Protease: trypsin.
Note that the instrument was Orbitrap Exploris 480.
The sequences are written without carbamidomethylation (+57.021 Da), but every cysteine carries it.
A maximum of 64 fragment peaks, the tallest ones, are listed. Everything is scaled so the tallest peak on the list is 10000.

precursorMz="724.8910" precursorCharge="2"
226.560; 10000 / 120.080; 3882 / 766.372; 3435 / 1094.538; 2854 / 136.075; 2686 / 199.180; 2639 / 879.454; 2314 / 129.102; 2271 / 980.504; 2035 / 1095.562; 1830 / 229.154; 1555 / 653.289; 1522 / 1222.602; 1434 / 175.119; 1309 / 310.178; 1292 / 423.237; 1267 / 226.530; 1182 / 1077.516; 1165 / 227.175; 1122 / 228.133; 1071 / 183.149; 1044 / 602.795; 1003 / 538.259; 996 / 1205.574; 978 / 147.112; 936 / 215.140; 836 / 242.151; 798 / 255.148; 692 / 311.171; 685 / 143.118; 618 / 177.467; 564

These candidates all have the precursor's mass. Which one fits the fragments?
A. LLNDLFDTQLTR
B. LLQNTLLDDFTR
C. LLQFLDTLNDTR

(B)
The b and y ions that match come to 3 for A, 10 for B and 4 for C.

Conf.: confident, 99%
Fragment ions: imm(F) 120.08, y6 766.37, y9 1094.54, a2 199.18, y7 879.45, y8 980.50, y5 653.29, y10 1222.60, y1 175.12, y3 423.24, y9-NH3 1077.52, b2 227.18, y10-H2O^2 602.80, y4 538.26, y10-NH3 1205.57, internal-TL 215.14, internal-LQ 242.15